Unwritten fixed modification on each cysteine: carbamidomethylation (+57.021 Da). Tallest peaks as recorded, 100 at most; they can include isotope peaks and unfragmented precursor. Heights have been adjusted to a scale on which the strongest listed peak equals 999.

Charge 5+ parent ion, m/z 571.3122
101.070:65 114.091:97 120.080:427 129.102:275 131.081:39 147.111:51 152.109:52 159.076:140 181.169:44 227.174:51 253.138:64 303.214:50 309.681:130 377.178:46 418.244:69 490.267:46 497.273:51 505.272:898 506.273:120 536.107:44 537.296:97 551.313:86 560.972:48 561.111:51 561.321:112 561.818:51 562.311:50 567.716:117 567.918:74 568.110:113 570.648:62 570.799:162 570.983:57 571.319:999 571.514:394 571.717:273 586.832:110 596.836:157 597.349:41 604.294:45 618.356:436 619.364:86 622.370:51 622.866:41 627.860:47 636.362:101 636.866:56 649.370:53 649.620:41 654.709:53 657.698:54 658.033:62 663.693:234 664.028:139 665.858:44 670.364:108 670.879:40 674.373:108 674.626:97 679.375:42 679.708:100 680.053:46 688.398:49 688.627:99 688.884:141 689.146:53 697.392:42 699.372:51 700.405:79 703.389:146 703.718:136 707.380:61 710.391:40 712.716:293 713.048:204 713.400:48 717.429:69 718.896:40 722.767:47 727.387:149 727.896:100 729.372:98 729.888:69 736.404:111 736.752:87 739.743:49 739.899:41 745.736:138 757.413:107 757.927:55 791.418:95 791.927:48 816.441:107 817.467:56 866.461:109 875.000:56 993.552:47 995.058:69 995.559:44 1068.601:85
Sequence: TGTDKTLVKEVVQNFAKEFVISDRK
Match probability: 99%
Other possibilities: none in contention
Modified residues: none; Monoisotopic mass: 2851.5444 Da; Precursor error: -6.9 ppm; Share of listed intensity explained: 64%; Taxon: Homo sapiens; Precursor neutral mass: 2851.525 Da
Fragment matches: imm Q = 101.070; imm F = 120.080; y1-H2O = 129.102; a2 = 131.081; y1 = 147.111; y2²⁺ = 152.109; b2 = 159.076; y4²⁺ = 253.138; y2 = 303.214; y5²⁺ = 309.681; y3 = 418.244; y8²⁺ = 497.273; y4 = 505.272; y4 M+1 = 506.273; b10²⁺ = 537.296; y14³⁺ = 560.972; y9²⁺ = 561.321; y9²⁺ M+1 = 561.818; precursor-H2O⁵⁺ = 567.716; precursor-NH3⁵⁺ = 567.918; precursor⁵⁺ = 571.319; b11²⁺ = 586.832; y10²⁺ = 596.836; b6 = 604.294; y5 = 618.356; y5 M+1 = 619.364; b12-NH3²⁺ = 627.860; b12²⁺ = 636.362; b12²⁺ M+1 = 636.866; b18³⁺ = 663.693; b18³⁺ M+1 = 664.028; y11²⁺ = 670.364; y17³⁺ = 679.708; b7-H2O = 699.372; b13²⁺ = 700.405; b19³⁺ = 712.716; b19³⁺ M+1 = 713.048; y6 = 717.429; y12²⁺ = 727.387; b20³⁺ = 745.736; b14²⁺ = 757.413; y13²⁺ = 791.418; y13²⁺ M+1 = 791.927; b8 = 816.441; b16²⁺ = 866.461; y8 = 993.552; y18²⁺ = 1068.601

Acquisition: This sample is of Homo sapiens origin. Digestion of the proteins employed trypsin. Peptide fragmentation: HCD.